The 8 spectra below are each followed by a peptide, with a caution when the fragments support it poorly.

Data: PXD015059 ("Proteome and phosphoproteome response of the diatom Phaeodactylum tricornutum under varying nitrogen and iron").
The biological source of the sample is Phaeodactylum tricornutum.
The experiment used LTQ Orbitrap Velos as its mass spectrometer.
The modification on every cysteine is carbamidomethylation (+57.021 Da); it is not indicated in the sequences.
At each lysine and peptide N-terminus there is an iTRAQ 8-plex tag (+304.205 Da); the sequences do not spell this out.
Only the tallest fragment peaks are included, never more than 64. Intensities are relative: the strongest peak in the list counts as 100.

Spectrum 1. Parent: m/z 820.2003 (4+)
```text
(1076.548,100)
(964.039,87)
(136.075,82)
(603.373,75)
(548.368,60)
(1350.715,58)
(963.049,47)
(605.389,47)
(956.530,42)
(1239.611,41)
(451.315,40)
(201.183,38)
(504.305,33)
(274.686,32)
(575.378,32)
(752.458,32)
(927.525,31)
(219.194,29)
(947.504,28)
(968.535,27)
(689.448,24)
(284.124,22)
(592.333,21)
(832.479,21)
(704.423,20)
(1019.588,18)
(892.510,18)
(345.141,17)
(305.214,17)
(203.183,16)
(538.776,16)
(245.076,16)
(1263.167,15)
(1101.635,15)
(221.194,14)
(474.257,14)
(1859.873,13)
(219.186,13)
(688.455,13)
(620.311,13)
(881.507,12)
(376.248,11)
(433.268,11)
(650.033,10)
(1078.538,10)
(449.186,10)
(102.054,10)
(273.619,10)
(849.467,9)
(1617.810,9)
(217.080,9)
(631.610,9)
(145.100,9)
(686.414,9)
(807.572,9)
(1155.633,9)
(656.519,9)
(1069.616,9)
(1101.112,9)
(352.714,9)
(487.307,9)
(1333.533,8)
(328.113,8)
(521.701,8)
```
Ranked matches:
* AGAVTQDEYLAAKPDAVSEFGPK isolated at M+1 0.99
Chemical formula: C126[13C]21H234N35[15N]3O45
Monoisotopic mass: 3275.7806 Da
Annotation: 451.32 -> y(1), 548.37 -> y(2), 274.69 -> y(2)^2, 605.39 -> y(3), 752.46 -> y(4), 881.51 -> y(5), 968.54 -> y(6), 1350.72 -> y(10), 927.53 -> y(12)^2, 963.05 -> y(13)^2, 1019.59 -> y(14)^2, 1101.11 -> y(15)^2, 376.25 -> b(1), 433.27 -> b(2), 504.31 -> b(3), 603.37 -> b(4), 704.42 -> b(5), 832.48 -> b(6), 947.50 -> b(7), 1076.55 -> b(8), 1239.61 -> b(9), 964.04 -> b(13)^2, 1263.17 -> b(19)^2, 686.41 -> b(5)-H2O, 575.38 -> a(4), 217.08 -> int(SE), 245.08 -> int(DE), 284.12 -> int(PDA), 345.14 -> int(TQD), 688.46 -> int(LAAK), 102.05 -> E immonium, 136.08 -> Y immonium, 305.21 -> intact tag, 689.45 -> int(LAAK) 13C

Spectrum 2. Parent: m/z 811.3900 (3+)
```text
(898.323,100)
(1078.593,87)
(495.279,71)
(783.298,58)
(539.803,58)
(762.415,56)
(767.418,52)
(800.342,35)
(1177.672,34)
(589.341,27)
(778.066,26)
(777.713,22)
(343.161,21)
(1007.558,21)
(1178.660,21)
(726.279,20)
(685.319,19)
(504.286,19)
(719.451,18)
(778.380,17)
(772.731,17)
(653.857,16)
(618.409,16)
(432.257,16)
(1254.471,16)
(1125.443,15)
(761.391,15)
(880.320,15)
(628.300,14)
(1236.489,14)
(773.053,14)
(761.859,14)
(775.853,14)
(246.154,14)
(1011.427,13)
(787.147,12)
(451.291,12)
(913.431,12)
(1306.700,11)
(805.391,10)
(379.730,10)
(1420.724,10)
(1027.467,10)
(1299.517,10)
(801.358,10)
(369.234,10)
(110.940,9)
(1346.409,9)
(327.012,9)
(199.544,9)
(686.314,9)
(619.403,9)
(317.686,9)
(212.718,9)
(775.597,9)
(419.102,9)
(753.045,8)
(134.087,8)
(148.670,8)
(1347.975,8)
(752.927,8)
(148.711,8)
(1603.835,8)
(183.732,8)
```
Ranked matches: no confident match

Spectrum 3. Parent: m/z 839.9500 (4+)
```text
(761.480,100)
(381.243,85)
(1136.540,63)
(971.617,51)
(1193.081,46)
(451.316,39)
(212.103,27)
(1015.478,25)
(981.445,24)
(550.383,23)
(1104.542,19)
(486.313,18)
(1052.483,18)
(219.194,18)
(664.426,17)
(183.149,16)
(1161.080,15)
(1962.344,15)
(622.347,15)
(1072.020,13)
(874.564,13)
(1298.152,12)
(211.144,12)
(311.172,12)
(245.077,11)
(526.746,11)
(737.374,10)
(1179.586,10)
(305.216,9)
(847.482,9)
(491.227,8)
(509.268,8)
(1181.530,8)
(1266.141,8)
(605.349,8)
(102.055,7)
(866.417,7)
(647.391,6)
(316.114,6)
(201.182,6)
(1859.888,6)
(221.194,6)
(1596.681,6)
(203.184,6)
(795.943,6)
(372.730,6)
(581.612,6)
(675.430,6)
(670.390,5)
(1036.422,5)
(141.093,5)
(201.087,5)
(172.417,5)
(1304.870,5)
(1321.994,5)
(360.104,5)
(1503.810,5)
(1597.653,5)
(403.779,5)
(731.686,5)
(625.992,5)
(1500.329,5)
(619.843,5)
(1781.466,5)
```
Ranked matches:
* GM[+15.9949]IDEDAEDEGDKIEIPLPNVK isolated at M+1 0.99
Chemical formula: C124[13C]21H239N34[15N]3O50S
Monoisotopic mass: 3354.7633 Da
Annotation: 451.32 -> y(1), 550.38 -> y(2), 664.43 -> y(3), 761.48 -> y(4), 381.24 -> y(4)^2, 874.56 -> y(5), 971.62 -> y(6), 486.31 -> y(6)^2, 509.27 -> b(2), 622.35 -> b(3), 737.37 -> b(4), 866.42 -> b(5), 981.45 -> b(6), 1052.48 -> b(7), 1181.53 -> b(8), 1597.65 -> b(12), 1015.48 -> b(13)^2, 1072.02 -> b(14)^2, 1136.54 -> b(15)^2, 1193.08 -> b(16)^2, 1298.15 -> b(18)^2, 647.39 -> y(3)-NH3, 372.73 -> y(4)-NH3^2, 183.15 -> int(IP-CO), 201.09 -> int(AE), 211.14 -> int(IP), 212.10 -> int(PN), 245.08 -> int(DE), 311.17 -> int(PNV), 316.11 -> int(EDA), 360.10 -> int(DED), 605.35 -> int(GDK), 675.43 -> int(KIE), 102.06 -> E immonium, 305.22 -> intact tag

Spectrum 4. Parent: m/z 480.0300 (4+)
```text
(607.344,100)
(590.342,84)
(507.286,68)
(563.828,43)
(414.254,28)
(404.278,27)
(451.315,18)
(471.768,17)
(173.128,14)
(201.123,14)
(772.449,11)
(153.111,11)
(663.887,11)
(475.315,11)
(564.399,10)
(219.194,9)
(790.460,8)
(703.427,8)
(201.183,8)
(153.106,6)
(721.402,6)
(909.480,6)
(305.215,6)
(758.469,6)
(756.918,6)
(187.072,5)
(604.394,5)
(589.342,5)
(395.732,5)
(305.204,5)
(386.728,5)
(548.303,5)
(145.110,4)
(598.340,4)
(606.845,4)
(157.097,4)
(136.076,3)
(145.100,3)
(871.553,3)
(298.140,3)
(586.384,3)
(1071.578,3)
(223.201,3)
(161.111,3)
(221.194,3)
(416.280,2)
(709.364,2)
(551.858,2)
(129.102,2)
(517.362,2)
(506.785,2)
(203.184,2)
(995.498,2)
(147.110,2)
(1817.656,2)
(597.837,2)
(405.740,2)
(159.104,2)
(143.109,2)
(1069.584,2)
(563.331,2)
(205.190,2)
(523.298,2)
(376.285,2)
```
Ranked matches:
* VADISLADYGRK isolated at M+1 0.99
Chemical formula: C71[13C]14H142N22[15N]2O25
Monoisotopic mass: 1915.0988 Da
Annotation: 451.32 -> y(1), 414.25 -> y(4)^2, 471.77 -> y(5)^2, 507.29 -> y(6)^2, 563.83 -> y(7)^2, 607.34 -> y(8)^2, 663.89 -> y(9)^2, 721.40 -> y(10)^2, 756.92 -> y(11)^2, 404.28 -> b(1), 475.32 -> b(2), 590.34 -> b(3), 703.43 -> b(4), 790.46 -> b(5), 405.74 -> y(4)-NH3^2, 598.34 -> y(8)-H2O^2, 772.45 -> b(5)-H2O, 376.29 -> a(1), 173.13 -> int(IS-CO), 187.07 -> int(AD), 201.12 -> int(IS), 136.08 -> Y immonium, 305.22 -> intact tag

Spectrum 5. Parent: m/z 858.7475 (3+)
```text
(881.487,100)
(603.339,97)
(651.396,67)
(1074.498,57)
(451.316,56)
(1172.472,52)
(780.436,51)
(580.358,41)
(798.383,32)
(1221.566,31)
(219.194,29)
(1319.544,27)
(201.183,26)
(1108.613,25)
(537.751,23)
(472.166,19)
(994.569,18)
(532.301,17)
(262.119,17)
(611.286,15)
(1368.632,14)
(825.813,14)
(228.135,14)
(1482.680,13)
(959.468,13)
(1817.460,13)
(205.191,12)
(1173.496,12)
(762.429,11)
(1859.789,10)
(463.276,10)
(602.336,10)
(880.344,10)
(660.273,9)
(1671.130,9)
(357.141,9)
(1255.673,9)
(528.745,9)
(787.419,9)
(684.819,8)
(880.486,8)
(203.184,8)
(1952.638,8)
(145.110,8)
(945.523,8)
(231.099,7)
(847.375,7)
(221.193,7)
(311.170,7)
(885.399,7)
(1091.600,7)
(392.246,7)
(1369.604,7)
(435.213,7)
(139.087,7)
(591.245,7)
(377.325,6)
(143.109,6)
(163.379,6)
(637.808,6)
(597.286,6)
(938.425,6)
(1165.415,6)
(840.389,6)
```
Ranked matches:
* SAS[+79.9663]APSGDDFFNLTEAEK 0.90
* SASAPS[+79.9663]GDDFFNLTEAEK 0.05
Localization is not certain.
Chemical formula: C95[13C]14H169N26[15N]2O41P
Monoisotopic mass: 2573.2148 Da
Annotation, assuming the first: 451.32 -> y(1), 580.36 -> y(2), 651.40 -> y(3), 780.44 -> y(4), 881.49 -> y(5), 994.57 -> y(6), 1108.61 -> y(7), 1255.67 -> y(8), 392.25 -> b(1), 463.28 -> b(2), 885.40 -> b(6), 1172.47 -> b(9), 1319.54 -> b(10), 762.43 -> y(4)-H2O, 532.30 -> b(3)-H3PO4, 603.34 -> b(4)-H3PO4, 787.42 -> b(6)-H3PO4, 959.47 -> b(8)-H3PO4, 1074.50 -> b(9)-H3PO4, 1221.57 -> b(10)-H3PO4, 1368.63 -> b(11)-H3PO4, 1482.68 -> b(12)-H3PO4, 228.14 -> int(NL), 231.10 -> int(TE), 262.12 -> int(FN), 357.14 -> int(PSGD), 472.17 -> int(PSGDD)

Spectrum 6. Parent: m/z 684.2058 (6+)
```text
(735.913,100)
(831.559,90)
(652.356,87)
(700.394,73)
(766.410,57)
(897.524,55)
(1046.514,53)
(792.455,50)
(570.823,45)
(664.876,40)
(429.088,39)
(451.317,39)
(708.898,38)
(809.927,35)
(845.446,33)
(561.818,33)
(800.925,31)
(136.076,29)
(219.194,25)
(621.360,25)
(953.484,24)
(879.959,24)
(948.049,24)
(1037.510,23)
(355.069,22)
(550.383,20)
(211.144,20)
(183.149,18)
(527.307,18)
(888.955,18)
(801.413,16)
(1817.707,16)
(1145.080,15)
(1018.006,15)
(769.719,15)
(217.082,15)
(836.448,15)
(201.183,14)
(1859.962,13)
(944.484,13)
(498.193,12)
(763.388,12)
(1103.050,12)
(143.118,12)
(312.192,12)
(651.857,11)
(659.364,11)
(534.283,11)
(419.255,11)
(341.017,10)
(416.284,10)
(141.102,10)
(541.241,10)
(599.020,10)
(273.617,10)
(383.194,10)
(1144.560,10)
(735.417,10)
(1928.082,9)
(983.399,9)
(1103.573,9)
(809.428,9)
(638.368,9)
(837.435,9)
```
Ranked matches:
* NSDKSYIDSASEEGITPLIAASSEGHPAIVK isolated at M+1 0.99
Chemical formula: C158[13C]21H292N45[15N]3O60
Monoisotopic mass: 4098.1889 Da
Annotation: 451.32 -> y(1), 550.38 -> y(2), 831.56 -> y(5), 416.28 -> y(5)^2, 621.36 -> y(9)^2, 664.88 -> y(10)^2, 700.39 -> y(11)^2, 735.91 -> y(12)^2, 792.46 -> y(13)^2, 897.52 -> y(15)^2, 948.05 -> y(16)^2, 419.26 -> b(1), 527.31 -> b(4)^2, 570.82 -> b(5)^2, 652.36 -> b(6)^2, 708.90 -> b(7)^2, 766.41 -> b(8)^2, 809.93 -> b(9)^2, 845.45 -> b(10)^2, 888.96 -> b(11)^2, 953.48 -> b(12)^2, 1018.01 -> b(13)^2, 1046.51 -> b(14)^2, 1103.05 -> b(15)^2, 561.82 -> b(5)-H2O^2, 800.93 -> b(9)-H2O^2, 801.41 -> b(9)-NH3^2, 836.45 -> b(10)-H2O^2, 879.96 -> b(11)-H2O^2, 944.48 -> b(12)-H2O^2, 1037.51 -> b(14)-H2O^2, 1145.08 -> b(16)-NH3^2, 183.15 -> int(PL-CO), 211.14 -> int(PL), 217.08 -> int(SE), 312.19 -> int(ITP), 136.08 -> Y immonium

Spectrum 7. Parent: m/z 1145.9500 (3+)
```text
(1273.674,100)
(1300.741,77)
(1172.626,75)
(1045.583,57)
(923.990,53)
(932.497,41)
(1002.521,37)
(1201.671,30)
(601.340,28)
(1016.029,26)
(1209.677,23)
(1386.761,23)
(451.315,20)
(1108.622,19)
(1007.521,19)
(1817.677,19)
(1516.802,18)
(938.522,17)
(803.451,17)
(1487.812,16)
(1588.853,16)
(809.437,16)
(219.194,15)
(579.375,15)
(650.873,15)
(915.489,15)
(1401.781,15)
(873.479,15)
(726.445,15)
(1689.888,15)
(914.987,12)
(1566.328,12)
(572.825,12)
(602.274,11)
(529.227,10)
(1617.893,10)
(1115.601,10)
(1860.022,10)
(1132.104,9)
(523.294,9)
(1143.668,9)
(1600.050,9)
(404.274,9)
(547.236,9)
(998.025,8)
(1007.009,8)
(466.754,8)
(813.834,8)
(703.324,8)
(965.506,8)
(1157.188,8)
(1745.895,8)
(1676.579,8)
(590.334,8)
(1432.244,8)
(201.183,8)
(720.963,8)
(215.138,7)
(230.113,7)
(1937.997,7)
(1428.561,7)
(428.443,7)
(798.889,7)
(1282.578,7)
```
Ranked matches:
* VGENVEIVGVTDTQTTTITGIEM[+15.9949]FQK isolated at M+1 0.99
Chemical formula: C135[13C]14H248N36[15N]2O51S
Monoisotopic mass: 3433.8112 Da
Annotation: 451.32 -> y(1), 579.38 -> y(2), 726.45 -> y(3), 873.48 -> y(4), 1002.52 -> y(5), 1115.60 -> y(6), 1172.63 -> y(7), 1273.67 -> y(8), 1386.76 -> y(9), 1487.81 -> y(10), 1588.85 -> y(11), 1689.89 -> y(12), 404.27 -> b(1), 590.33 -> b(3), 803.45 -> b(5), 932.50 -> b(6), 1045.58 -> b(7), 1201.67 -> b(9), 1300.74 -> b(10), 1401.78 -> b(11), 1516.80 -> b(12), 1745.90 -> b(14), 938.52 -> y(5)-CH4SO, 1108.62 -> y(7)-CH4SO, 1209.68 -> y(8)-CH4SO, 215.14 -> int(TI), 230.11 -> int(TQ)

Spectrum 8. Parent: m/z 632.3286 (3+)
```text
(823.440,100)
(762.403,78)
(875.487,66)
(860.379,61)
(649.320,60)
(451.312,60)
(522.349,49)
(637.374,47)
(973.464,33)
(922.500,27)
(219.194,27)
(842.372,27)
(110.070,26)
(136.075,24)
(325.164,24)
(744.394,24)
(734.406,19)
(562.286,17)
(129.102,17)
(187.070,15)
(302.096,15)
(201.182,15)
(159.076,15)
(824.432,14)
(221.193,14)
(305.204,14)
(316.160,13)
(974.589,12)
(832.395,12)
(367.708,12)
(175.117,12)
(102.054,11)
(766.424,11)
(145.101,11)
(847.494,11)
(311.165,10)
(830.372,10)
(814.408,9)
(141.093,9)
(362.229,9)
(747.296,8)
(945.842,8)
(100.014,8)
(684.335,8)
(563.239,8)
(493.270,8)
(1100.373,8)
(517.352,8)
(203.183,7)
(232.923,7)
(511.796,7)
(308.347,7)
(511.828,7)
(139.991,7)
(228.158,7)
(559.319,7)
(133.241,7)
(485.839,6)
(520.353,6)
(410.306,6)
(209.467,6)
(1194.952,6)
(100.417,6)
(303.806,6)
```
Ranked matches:
* GMS[+79.9663]SLLVGEDAK 0.95
Chemical formula: C64[13C]14H136N19[15N]2O28PS
Monoisotopic mass: 1893.9732 Da
Annotation: 451.31 -> y(1), 522.35 -> y(2), 637.37 -> y(3), 766.42 -> y(4), 823.44 -> y(5), 922.50 -> y(6), 362.23 -> b(1), 493.27 -> b(2), 747.30 -> b(4), 860.38 -> b(5), 973.46 -> b(6), 562.29 -> b(3)-H3PO4, 649.32 -> b(4)-H3PO4, 762.40 -> b(5)-H3PO4, 842.37 -> b(5)-H2O, 875.49 -> b(6)-H3PO4, 832.40 -> a(5), 159.08 -> int(GE-CO), 187.07 -> int(GE), 302.10 -> int(GED), 102.05 -> E immonium, 305.20 -> intact tag, 824.43 -> y(5) 13C